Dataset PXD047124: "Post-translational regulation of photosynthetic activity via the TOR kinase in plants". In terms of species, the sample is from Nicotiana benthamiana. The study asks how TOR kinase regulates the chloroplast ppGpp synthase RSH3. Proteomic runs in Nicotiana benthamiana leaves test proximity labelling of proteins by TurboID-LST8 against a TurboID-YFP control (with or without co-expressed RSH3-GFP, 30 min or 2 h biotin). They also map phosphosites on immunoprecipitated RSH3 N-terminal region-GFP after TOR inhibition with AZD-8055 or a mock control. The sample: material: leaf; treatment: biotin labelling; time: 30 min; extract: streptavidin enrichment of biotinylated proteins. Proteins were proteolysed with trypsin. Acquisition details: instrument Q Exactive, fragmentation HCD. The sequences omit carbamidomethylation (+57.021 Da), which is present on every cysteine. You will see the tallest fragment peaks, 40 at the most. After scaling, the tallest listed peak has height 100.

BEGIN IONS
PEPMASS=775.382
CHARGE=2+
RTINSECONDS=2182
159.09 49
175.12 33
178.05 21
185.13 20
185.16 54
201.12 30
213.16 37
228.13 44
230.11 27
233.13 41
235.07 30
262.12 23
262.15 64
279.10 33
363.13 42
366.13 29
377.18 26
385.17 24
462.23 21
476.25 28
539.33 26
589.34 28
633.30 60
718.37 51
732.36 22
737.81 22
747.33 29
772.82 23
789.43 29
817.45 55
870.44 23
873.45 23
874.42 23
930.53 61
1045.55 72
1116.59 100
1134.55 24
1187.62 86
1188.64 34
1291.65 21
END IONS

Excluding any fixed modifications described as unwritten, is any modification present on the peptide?
Yep: oxidation on M1.

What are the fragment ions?
- y1 +R, 175.12
- y2 +S, 262.15
- y3 +D, 377.18
- y4 +V, 476.25
- y5 +L, 589.34
- y6 +E, 718.37
- y7 +V, 817.45
- y8 +L, 930.53
- y9 +D, 1045.55
- y10 +A, 1116.59
- y11 +A, 1187.62
- b2 +M[Oxidation]S, 235.07
- b3 +Q, 363.13
- internal-LV-CO, 185.16
- internal-LV, 213.16

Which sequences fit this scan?
M[Oxidation]SQAADLVELVDSR - confident, 99%

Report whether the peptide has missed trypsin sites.
No missed sites.

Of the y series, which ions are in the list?
y1, y2, y3, y4, y5, y6, y7, y8, y9, y10 and y11.